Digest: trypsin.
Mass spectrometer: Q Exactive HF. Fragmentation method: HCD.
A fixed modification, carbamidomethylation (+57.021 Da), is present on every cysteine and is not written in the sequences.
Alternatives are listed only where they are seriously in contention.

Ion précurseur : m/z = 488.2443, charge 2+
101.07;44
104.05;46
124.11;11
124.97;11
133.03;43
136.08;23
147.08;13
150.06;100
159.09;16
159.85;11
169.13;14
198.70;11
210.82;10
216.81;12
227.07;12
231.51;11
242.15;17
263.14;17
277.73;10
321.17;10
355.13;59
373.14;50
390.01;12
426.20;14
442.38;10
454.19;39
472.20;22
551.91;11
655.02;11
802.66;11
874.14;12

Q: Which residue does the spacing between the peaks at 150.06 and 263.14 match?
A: A difference of 113.08 is observed; it matches leucine or isoleucine (L/I), residue mass 113.08.

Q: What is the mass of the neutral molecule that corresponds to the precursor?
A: First m/z − 1.00728, then × 2: 974.474 Da.

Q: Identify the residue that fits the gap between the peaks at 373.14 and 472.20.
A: The gap is 99.06, which matches valine (V), residue mass 99.07.

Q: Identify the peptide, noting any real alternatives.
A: EDQVIQLM
How sure: 99%
Next best: -

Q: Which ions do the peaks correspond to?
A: 150.06 is y1, 263.14 is y2, 373.14 is b3, 472.20 is b4, 227.07 is b2-18, 355.13 is b3-18, 454.19 is b4-18, 242.15 is internal IQ, 101.07 is immonium Q, 104.05 is immonium M

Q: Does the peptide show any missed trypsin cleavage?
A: None.

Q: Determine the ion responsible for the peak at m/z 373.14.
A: m/z 373.14 corresponds to b3, i.e. the first 3 residues (EDQ), charge 1+.

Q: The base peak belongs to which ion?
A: m/z 150.06 corresponds to y1, i.e. the last residue (M), charge 1+.

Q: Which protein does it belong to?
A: Dolichyl-diphosphooligosaccharide--protein glycosyltransferase subunit 2 (RPN2, P04844), residues 230 to 237.